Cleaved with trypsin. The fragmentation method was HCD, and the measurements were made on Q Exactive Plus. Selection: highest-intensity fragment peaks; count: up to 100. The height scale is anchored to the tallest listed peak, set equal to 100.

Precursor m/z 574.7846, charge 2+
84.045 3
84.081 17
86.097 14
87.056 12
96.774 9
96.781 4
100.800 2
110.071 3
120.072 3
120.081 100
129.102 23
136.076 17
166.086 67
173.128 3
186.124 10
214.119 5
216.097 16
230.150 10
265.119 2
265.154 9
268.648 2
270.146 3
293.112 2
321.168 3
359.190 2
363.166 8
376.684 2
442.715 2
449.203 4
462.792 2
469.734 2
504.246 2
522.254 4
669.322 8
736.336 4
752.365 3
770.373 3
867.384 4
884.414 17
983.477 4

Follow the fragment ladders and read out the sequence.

The neutral mass is 1147.555 Da for the 2+ precursor at m/z 574.7846.

Take a proton (1.007) as the start and read the b series from the N-terminus:
b2 230.150: +229.143 = a gap (could be K + T, in either order)
b3 359.190: +129.040 = E
b4 522.254: +163.064 = Y
b5 669.322: +147.068 = F
b6 770.373: +101.051 = T
b7 884.414: +114.041 = N
b8 983.477: +99.063 = V
MH+ less water exceeds the last b ion by 147.07, corresponding to F

Combined: [229.143]EYFTNVF. These steps give only the mass of each gap.

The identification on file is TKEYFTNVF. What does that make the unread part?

- TK: calculated 229.143, observed 229.143
The peptide's calculated mass is 1147.555 Da.

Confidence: almost certain
Peaks accounted for: [(84.045, "imm E-H2O"), (84.081, "imm K-NH3"), (87.056, "imm N"), (120.081, "imm F"), (136.076, "imm Y"), (166.086, "y1"), (186.124, "internal-NV-CO"), (214.119, "internal-NV"), (216.097, "internal-TN"), (230.150, "b2"), (265.119, "internal-EY-CO"), (265.154, "y2"), (293.112, "internal-EY"), (359.190, "b3"), (363.166, "internal-FTN"), (376.684, "b6-H2O^2"), (442.715, "b7^2"), (504.246, "b4-H2O"), (522.254, "b4"), (669.322, "b5"), (752.365, "b6-H2O"), (770.373, "b6"), (867.384, "b7-NH3"), (884.414, "b7"), (983.477, "b8")]